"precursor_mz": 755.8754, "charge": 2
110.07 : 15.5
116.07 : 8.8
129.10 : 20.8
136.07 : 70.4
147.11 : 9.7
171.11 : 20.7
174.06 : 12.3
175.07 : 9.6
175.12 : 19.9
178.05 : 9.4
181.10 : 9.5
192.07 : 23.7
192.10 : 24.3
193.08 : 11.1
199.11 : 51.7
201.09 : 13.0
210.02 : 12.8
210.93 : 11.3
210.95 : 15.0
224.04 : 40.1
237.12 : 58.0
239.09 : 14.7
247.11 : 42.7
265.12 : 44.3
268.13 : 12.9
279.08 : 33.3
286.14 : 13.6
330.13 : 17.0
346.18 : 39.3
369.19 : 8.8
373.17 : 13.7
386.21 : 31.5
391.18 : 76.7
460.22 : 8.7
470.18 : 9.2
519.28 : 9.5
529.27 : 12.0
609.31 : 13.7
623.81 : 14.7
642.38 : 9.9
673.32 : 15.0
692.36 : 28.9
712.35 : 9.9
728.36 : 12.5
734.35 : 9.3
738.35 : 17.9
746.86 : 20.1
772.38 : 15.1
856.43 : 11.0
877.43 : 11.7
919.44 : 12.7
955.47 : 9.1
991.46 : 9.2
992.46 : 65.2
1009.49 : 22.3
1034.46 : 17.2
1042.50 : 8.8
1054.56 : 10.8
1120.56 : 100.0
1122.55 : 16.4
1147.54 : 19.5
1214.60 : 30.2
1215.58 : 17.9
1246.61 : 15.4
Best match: YTVLDREDKPTSS - 0.99
Elemental formula: C64H103N17O25
Calculated monoisotopic mass: 1509.7311 Da
Precursor mass error: +3.4 ppm
Bond coverage: 9 of 12
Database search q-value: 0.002
Peptide ends: one end was not made by the enzyme
Stretches of unproven order: Y1-T2, R6-E7
Peaks accounted for: y2 at 193.08; y4 at 391.18; y5 at 519.28; y8 at 919.44; y8++ at 460.22; y9 at 1034.46; y10 at 1147.54; y11 at 1246.61; y11++ at 623.81; b2 at 265.12; b7 at 877.43; b8 at 992.46; b9 at 1120.56; b10++ at 609.31; y2-H2O at 175.07; y4-H2O at 373.17; b2-H2O at 247.11; b3-H2O at 346.18; a2 at 237.12; parent-H2O++ at 746.86; int PT-CO at 171.11; int PT-H2O at 181.10; int PT at 199.11; int PTS-H2O at 268.13; int PTS at 286.14; int REDK at 529.27; imm Y at 136.07

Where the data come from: Digestion enzyme: trypsin. Instrument = Q Exactive HF.